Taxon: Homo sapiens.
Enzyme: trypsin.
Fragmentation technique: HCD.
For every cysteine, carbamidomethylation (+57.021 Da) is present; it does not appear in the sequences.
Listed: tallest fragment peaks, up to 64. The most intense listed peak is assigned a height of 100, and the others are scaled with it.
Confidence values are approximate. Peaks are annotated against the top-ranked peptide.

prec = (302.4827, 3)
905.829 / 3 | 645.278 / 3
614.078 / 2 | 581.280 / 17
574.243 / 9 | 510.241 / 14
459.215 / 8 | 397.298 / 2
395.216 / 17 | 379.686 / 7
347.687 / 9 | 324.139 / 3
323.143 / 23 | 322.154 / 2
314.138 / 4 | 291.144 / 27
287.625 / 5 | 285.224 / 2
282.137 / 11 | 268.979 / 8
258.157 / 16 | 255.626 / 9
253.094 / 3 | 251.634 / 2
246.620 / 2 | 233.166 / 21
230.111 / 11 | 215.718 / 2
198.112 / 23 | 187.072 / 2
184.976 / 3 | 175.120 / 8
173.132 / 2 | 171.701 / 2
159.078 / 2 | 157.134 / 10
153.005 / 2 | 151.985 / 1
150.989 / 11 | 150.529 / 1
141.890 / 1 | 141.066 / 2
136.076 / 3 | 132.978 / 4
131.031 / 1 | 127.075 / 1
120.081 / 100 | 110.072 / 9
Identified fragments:
- y(1)+, 175.120
- y(2)+, 322.154
- y(3)+, 459.215
- y(3)++, 230.111
- y(4)+, 574.243
- y(4)++, 287.625
- y(5)+, 645.278
- y(5)++, 323.143
- y(6)++, 379.686
- y(2)-CH4SO+, 258.157
- y(3)-CH4SO+, 395.216
- y(3)-CH4SO++, 198.112
- y(4)-CH4SO+, 510.241
- y(4)-CH4SO++, 255.626
- y(5)-CH4SO+, 581.280
- y(5)-CH4SO++, 291.144
- y(5)-H2O++, 314.138
- y(6)-CH4SO++, 347.687
- a(2)+, 233.166
- int(AD-CO), 159.078
- int(AD), 187.072
- int(DH), 253.094
- immonium H, 110.072
- immonium F, 120.081
Top hit: FIADHM[Oxidation]R [0.99]
Modified residues: oxidation on M6; Bond coverage: 6 of 6; Organism: Homo sapiens; Order not shown by the fragments: none